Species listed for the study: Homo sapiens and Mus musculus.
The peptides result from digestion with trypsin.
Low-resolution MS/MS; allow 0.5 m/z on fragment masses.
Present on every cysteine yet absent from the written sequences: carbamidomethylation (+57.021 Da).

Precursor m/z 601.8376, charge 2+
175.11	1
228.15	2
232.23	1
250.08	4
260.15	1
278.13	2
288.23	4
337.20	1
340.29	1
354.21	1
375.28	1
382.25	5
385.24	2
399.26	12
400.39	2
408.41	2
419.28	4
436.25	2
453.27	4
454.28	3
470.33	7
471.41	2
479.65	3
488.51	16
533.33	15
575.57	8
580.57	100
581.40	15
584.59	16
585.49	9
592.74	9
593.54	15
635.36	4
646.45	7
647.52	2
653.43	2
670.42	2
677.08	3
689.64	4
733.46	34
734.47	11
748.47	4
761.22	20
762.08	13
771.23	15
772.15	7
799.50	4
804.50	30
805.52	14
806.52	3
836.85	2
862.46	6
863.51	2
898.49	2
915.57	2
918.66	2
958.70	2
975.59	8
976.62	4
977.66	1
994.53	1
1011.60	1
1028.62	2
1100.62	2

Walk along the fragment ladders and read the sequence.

A neutral mass of 1201.661 Da follows from the precursor at m/z 601.8376 with charge 2+.

With water plus a proton (19.018) as the starting point, the y ladder from the C-terminus reads:
y2 288.23: +269.21 = maybe L/I + R; order not shown
y3 419.28: +131.05 = M
y4 533.33: +114.05 = N
y5 646.45: +113.12 = L/I
y6 733.46: +87.01 = S
y7 804.50: +71.04 = A
y? 975.59: +171.09 = maybe G + N; order not shown
The gap from the last y ion to the whole peptide (MH+) is 227.08, which corresponds to maybe A + R, or K/Q + V, or L/I + N; order not shown

From the N-terminus, the b series, with one proton (1.007) as its origin:
b2 228.15: +227.14 = maybe A + R, or K/Q + V, or L/I + N; order not shown
b? 399.26: +171.11 = maybe G + N; order not shown
b? 470.33: +71.07 = A
b? 670.42: +200.09 = maybe A + E, or L/I + S, or T + V; order not shown
b? 1028.62: +358.20 = an unassigned stretch
Whole peptide (MH+, less water) minus the last b ion: 156.04 = R

From b 1028.62, y 288.23 and the neutral mass: 113.17 = L/I

These singly charged ions give only part of the sequence: [227.14][171.11]ASLNMLR. I and L are not distinguished.

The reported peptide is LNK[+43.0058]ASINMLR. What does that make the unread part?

227.14 = LN (calculated 227.127)
171.11 = K[+43.0058] (calculated 171.101)
The whole peptide comes to 1201.660 Da, against 1201.661 measured.

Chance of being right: 90%
Peaks accounted for:
- 228.15: b2+
- 288.23: y2+
- 382.25: b3-NH3+
- 399.26: b3+
- 400.39: b3+ iso1
- 419.28: y3+
- 453.27: b4-NH3+
- 470.33: b4+
- 471.41: b4+ iso1
- 488.51: y8++
- 533.33: y4+
- 592.74: precursor-H2O++
- 646.45: y5+
- 647.52: y5+ iso1
- 653.43: b6-NH3+
- 670.42: b6+
- 733.46: y6+
- 734.47: y6+ iso1
- 804.50: y7+
- 805.52: y7+ iso1
- 975.59: y8+
- 976.62: y8+ iso1
- 1028.62: b9+